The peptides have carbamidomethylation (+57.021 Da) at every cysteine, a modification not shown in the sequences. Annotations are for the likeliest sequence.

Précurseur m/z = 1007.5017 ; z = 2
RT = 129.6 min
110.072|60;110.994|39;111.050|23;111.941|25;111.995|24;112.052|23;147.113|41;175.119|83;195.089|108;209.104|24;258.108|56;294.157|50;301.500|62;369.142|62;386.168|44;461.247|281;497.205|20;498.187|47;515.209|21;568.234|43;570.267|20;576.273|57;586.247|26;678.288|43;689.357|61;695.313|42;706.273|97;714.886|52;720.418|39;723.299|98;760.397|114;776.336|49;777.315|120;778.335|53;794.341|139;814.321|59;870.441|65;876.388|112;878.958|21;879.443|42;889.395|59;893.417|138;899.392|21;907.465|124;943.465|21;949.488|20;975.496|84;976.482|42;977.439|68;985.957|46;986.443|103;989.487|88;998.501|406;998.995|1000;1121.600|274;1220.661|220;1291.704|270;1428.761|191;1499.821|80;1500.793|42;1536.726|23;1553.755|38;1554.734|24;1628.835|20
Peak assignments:
| m/z | ion |
|---|---|
| 175.119 | y1 |
| 461.247 | y4 |
| 576.273 | y5 |
| 689.357 | y6 |
| 760.397 | y7 |
| 907.465 | y8 |
| 1121.600 | y10 |
| 1220.661 | y11 |
| 1291.704 | y12 |
| 1428.761 | y13 |
| 714.886 | y13^2 |
| 1628.835 | y15 |
| 878.958 | y16^2 |
| 943.465 | y17^2 |
| 258.108 | b2 |
| 386.168 | b3 |
| 515.209 | b4 |
| 586.247 | b5 |
| 723.299 | b6 |
| 794.341 | b7 |
| 893.417 | b8 |
| 1553.755 | b14 |
| 870.441 | y16-NH3^2 |
| 369.142 | b3-NH3 |
| 497.205 | b4-H2O |
| 498.187 | b4-NH3 |
| 568.234 | b5-H2O |
| 706.273 | b6-NH3 |
| 776.336 | b7-H2O |
| 777.315 | b7-NH3 |
| 876.388 | b8-NH3 |
| 1536.726 | b14-NH3 |
| 695.313 | a6 |
| 998.501 | precursor-H2O^2 |
| 998.995 | precursor-NH3^2 |
| 209.104 | internal AH |
| 110.072 | H immonium |
Best hit: QEQEAHAVLTFAIDSAQR
Confidence in the match: firm
Monoisotopic mass: 2012.9916 Da
Precursor mass error: -1.3 ppm
Explained intensity: 77%
Bonds covered: 14 of 17
Neutral mass: 2012.989 Da
Residues the ladder does not order: L9-T10, S15-Q17

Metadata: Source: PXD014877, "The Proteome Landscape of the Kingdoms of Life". The sample: organism: Gallus gallus; fraction: high-pH fraction 7. enzyme=trypsin. Fragment spectra were generated by HCD and measured on Q Exactive.